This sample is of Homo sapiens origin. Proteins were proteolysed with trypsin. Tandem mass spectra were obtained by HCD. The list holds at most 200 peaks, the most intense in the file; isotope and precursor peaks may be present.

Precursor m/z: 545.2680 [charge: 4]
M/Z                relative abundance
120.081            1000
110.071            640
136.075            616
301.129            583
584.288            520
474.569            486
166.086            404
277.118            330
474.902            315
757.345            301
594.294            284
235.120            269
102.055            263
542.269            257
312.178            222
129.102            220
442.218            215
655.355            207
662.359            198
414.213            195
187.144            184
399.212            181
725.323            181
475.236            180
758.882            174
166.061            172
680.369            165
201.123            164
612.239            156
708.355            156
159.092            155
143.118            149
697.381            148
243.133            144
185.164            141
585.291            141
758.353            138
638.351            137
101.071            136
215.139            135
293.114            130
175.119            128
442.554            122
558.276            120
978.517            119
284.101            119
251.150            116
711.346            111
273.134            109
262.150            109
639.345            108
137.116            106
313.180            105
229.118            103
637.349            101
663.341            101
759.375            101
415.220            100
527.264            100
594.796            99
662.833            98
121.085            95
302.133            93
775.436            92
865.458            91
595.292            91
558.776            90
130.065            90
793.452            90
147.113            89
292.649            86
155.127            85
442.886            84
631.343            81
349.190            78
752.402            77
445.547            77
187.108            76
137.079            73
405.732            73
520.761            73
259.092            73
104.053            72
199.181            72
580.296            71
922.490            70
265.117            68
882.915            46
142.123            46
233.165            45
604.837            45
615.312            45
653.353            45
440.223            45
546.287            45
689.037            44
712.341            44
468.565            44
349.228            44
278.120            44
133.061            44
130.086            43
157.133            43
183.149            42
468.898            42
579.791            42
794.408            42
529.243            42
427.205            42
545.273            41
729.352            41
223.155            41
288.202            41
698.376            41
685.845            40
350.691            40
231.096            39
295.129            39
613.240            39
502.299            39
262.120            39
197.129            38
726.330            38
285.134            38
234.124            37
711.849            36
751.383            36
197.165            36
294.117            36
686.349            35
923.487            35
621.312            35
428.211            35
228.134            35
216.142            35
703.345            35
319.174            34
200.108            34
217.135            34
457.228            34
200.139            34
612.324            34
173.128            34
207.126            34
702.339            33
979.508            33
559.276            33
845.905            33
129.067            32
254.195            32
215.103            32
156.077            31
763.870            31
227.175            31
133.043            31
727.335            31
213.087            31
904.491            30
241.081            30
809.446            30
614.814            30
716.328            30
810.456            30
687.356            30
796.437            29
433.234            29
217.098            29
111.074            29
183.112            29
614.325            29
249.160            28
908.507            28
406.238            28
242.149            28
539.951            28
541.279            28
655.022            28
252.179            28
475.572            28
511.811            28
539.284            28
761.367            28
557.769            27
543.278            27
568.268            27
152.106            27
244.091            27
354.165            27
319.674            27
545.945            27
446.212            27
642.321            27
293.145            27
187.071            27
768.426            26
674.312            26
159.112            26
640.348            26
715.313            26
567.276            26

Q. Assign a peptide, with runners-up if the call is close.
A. YHIDLDPHFN[Deamidated]DILGQHSR (prob. 99%)

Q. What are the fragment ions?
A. 175.119 is y1, 262.150 is y2, 399.212 is y3, 200.108 is y3++, 527.264 is y4, 584.288 is y5, 292.649 is y5++, 697.381 is y6, 349.190 is y6++, 405.732 is y7++, 520.761 is y9++, 594.294 is y10++, 662.833 is y11++, 442.218 is y11+++, 711.346 is y12++, 474.569 is y12+++, 882.915 is y15++, 301.129 is b2, 414.213 is b3, 529.243 is b4, 642.321 is b5, 757.345 is b6, 702.339 is y12-H2O++, 273.134 is a2, 614.325 is a5, 729.352 is a6, 199.181 is int. IL-CO, 201.123 is int. ID-CO, 207.126 is int. PH-CO, 213.087 is int. DP, 223.155 is int. HI-CO, 227.175 is int. IL, 229.118 is int. ID, 235.120 is int. PH, 251.150 is int. HI, 285.134 is int. HF, 457.228 is int. IDLD, 612.239 is int. PHFN[Deamidated]D, 725.323 is int. PHFN[Deamidated]DI, 101.071 is Imm-Q, 110.071 is Imm-H, 120.081 is Imm-F, 136.075 is Imm-Y, 111.074 is Imm-H iso1, 121.085 is Imm-F iso1, 137.079 is Imm-Y iso1, 302.133 is b2 iso1, 406.238 is y7++ iso1, 415.220 is b3 iso1, 442.554 is y11+++ iso1, 442.886 is y11+++ iso2, 474.902 is y12+++ iso1, 475.236 is y12+++ iso2, 475.572 is y12+++ iso3, 585.291 is y5 iso1, 594.796 is y10++ iso1, 613.240 is int. PHFN[Deamidated]D iso1, 711.849 is y12++ iso1, 726.330 is int. PHFN[Deamidated]DI iso1, 727.335 is int. PHFN[Deamidated]DI iso2, 758.353 is b6 iso1

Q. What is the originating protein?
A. Casein kinase II subunit alpha' (CSNK2A2, P19784), residues 262 to 279.

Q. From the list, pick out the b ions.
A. b2, b3, b4, b5 and b6.

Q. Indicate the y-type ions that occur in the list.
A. y1, y2, y3, y4, y5, y6, y7, y9, y10, y11, y12 and y15.